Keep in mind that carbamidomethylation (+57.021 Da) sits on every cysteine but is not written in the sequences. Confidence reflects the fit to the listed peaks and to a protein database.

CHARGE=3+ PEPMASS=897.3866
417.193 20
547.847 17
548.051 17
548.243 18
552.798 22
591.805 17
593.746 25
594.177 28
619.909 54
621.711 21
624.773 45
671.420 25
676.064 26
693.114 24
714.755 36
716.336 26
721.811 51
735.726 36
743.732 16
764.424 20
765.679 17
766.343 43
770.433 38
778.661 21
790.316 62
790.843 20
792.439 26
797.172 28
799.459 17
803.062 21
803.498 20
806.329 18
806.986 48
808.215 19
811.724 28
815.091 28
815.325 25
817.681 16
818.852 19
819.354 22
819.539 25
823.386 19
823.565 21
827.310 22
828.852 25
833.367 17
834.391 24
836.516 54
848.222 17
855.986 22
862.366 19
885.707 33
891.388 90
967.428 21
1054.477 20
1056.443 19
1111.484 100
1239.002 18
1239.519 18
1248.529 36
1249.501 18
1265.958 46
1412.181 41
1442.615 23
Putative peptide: GRHGSGSGHSSSYGQHGSGSGWSSSSGR
Probability correct: 0.90
Also possible: none close
Elemental formula: C106H156N42O42
Precursor mass error: +0.6 ppm
Explained intensity: 35%
Cleavages seen: 7 of 27
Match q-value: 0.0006
Precursor neutral mass: 2689.138 Da
Residues the ladder does not order: G1-R2, H3-H9, S10-Q15, G19-G21, W22-R28
Peaks accounted for:
- 766.343: y7
- 967.428: y10
- 1111.484: y12
- 1248.529: y13
- 624.773: y13^2
- 1239.002: y26^2
- 833.367: b9
- 417.193: b9^2
- 1442.615: b15
- 721.811: b15^2
- 818.852: b17^2
- 862.366: b18^2
- 806.329: y8-17
- 790.316: y16-17^2
- 1239.519: b13-18
- 1249.501: b27-18^2
- 891.388: p-18^3
- 819.354: b17^2+i

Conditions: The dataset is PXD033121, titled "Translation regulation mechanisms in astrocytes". Organism: Mus musculus. The sample was digested using trypsin. Recorded with HCD fragmentation (instrument: Q Exactive HF).